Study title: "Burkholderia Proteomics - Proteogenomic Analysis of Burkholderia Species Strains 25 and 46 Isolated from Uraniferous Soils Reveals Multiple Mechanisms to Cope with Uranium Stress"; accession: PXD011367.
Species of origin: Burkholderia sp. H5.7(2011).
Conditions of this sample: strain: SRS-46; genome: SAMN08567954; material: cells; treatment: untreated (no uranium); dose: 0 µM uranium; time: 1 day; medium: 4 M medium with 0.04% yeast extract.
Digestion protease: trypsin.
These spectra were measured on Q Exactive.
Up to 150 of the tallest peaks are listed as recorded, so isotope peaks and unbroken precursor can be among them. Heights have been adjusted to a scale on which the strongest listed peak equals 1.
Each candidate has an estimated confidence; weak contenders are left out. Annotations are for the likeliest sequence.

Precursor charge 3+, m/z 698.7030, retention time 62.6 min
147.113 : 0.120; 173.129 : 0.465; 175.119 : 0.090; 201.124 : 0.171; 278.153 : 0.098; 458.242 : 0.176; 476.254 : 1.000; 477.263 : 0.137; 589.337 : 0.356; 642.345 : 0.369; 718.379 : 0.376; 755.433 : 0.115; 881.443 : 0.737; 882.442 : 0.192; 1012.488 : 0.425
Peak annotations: 147.113 y1+; 278.153 y2+; 476.254 y4+; 589.337 y5+; 718.379 y6+; 881.443 y7+; 1012.488 y8+; 201.124 b2+; 642.345 b6+; 755.433 b7+; 458.242 y4-H2O+; 173.129 a2+; 882.442 y7+ isotope
ID: SIIEQALLDVMYELPTMK
Match probability: 99%
Alternative assignments: none
Mass error: +4.0 ppm
Share of listed intensity explained: 95%
Bonds covered: 10 of 17
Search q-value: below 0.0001